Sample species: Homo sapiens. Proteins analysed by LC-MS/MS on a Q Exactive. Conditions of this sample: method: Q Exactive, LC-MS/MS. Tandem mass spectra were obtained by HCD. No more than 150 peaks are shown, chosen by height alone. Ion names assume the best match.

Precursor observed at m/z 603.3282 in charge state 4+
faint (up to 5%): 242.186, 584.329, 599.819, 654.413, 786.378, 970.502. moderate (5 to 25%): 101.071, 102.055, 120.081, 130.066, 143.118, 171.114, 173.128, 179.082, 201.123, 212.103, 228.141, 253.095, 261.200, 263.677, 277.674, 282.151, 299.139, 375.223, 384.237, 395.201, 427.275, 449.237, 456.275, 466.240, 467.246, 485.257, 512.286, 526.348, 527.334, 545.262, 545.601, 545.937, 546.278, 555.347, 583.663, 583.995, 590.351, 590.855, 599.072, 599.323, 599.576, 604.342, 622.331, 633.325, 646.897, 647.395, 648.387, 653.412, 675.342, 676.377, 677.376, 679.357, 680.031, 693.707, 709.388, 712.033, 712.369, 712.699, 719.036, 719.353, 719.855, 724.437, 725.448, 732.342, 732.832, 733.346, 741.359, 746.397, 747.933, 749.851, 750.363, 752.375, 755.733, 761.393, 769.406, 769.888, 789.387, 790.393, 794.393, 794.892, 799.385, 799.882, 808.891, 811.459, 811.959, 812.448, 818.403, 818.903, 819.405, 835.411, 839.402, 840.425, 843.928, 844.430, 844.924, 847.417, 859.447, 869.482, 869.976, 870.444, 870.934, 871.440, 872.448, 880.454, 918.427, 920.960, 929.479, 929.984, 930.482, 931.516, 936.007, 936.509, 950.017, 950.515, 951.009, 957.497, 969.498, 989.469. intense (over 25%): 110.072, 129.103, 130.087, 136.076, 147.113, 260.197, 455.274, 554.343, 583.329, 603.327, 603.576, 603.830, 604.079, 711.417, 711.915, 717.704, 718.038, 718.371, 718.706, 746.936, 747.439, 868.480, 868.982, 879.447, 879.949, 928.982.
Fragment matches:
m/z 147.113: y1 +K
m/z 260.197: y2 +I
m/z 375.223: y3 +D
m/z 512.286: y4 +H
m/z 675.342: y5 +Y
m/z 789.387: y6 +N
m/z 395.201: y6 2+
m/z 918.427: y7 +E
m/z 989.469: y8 +A
m/z 794.393: y13 2+
m/z 843.928: y14 2+ +V
m/z 879.447: y15 2+ +A
m/z 928.982: y16 2+ +V
m/z 384.237: b3 +RVQ
m/z 455.274: b4 +A
m/z 228.141: b4 2+
m/z 554.343: b5 +V
m/z 277.674: b5 2+
m/z 653.412: b6 +V
m/z 590.351: b11 2+
m/z 646.897: b12 2+ +L
m/z 711.417: b13 2+ +E
m/z 746.936: b14 2+ +A
m/z 811.459: b15 2+ +E
m/z 868.480: b16 2+ +N
m/z 950.017: b17 2+ +Y
m/z 679.357: b18 3+ +H
m/z 717.704: b19 3+ +D
m/z 129.103: y1-H2O
m/z 130.087: y1-NH3
m/z 242.186: y2-H2O
m/z 750.363: y12-NH3 2+
m/z 835.411: y14-NH3 2+
m/z 870.444: y15-H2O 2+
m/z 870.934: y15-NH3 2+
m/z 120.081: b2-NH3 2+
m/z 526.348: a5
m/z 599.072: parent-NH3 4+
m/z 603.327: parent 4+
m/z 143.118: int AV-CO
m/z 171.114: int AV
m/z 253.095: int HD
m/z 101.071: Imm-Q
m/z 102.055: Imm-E
m/z 110.072: Imm-H
m/z 136.076: Imm-Y
m/z 261.200: y2 13C
m/z 456.275: b4 13C
m/z 555.347: b5 13C
m/z 590.855: b11 2+ 13C
m/z 599.323: parent-NH3 4+ 13C
m/z 599.576: parent-NH3 4+ 13C2
m/z 603.576: parent 4+ 13C
m/z 603.830: parent 4+ 13C2
m/z 604.079: parent 4+ 13C3
m/z 647.395: b12 2+ 13C
m/z 654.413: b6 13C
m/z 711.915: b13 2+ 13C
m/z 718.038: b19 3+ 13C
m/z 718.371: b19 3+ 13C2
m/z 718.706: b19 3+ 13C3
m/z 747.439: b14 2+ 13C
m/z 790.393: y6 13C
m/z 794.892: y13 2+ 13C
m/z 811.959: b15 2+ 13C
m/z 844.430: y14 2+ 13C
m/z 844.924: y14 2+ 13C2
m/z 868.982: b16 2+ 13C
m/z 869.482: b16 2+ 13C2
m/z 869.976: b16 2+ 13C3
m/z 871.440: y15-NH3 2+ 13C
m/z 879.949: y15 2+ 13C
m/z 880.454: y15 2+ 13C2
m/z 929.479: y16 2+ 13C
m/z 929.984: y16 2+ 13C2
m/z 930.482: y16 2+ 13C3
m/z 950.515: b17 2+ 13C
m/z 951.009: b17 2+ 13C2
Candidates:
1) RVQAVVAVARELEAENYHDIK: secure
Chemical formula: C105H172N32O33
Calculated mass: 2409.2765 Da
Explained intensity: 72%
Backbone bonds with an ion: 16 of 20
Protein match: Spectrin beta chain, non-erythrocytic 1 (SPTBN1, Q01082)
Residues: 477-497
Taxon: Homo sapiens
Stretches of unproven order: R1-Q3, A9-E11